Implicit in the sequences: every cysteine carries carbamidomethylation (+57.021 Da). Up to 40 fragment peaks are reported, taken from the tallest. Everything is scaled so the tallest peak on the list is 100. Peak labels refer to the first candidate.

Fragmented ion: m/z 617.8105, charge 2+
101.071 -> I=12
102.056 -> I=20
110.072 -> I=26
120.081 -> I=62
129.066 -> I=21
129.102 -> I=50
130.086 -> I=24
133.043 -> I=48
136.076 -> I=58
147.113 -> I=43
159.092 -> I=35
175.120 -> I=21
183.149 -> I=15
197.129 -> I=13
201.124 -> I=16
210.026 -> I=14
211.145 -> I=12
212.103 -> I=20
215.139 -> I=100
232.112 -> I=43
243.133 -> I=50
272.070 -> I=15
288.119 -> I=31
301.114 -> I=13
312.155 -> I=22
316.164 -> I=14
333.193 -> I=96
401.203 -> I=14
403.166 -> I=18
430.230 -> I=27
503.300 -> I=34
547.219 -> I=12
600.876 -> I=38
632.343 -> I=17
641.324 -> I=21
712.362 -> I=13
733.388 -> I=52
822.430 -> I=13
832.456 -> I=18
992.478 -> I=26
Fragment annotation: 147.11 = y1, 333.19 = y2, 503.30 = y4, 632.34 = y5, 733.39 = y6, 832.46 = y7, 992.48 = y8, 243.13 = b2, 403.17 = b3, 129.10 = y1-H2O, 130.09 = y1-NH3, 316.16 = y2-NH3, 215.14 = a2, 201.12 = internal VT, 288.12 = internal TEG, 401.20 = internal TEGI, 102.06 = imm. E, 133.04 = imm. C(cam), 159.09 = imm. W
Potential peptides:
#1 IECVTEGIWK | 0.99
Modifications: only the fixed ones; Formula: C55H87N13O17S; Mass error: +0.1 ppm; Matched intensity: 59%; Protein match: Cilia- and flagella-associated protein 47 (CFAP47, Q6ZTR5); Residues: 3015-3024; Order not fixed by the main ion series: I1-E2, G7-I8

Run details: Organism(s): Homo sapiens. Conditions of this sample: material: ejaculated spermatozoa. Proteolysis: trypsin. Peptides were fragmented with HCD.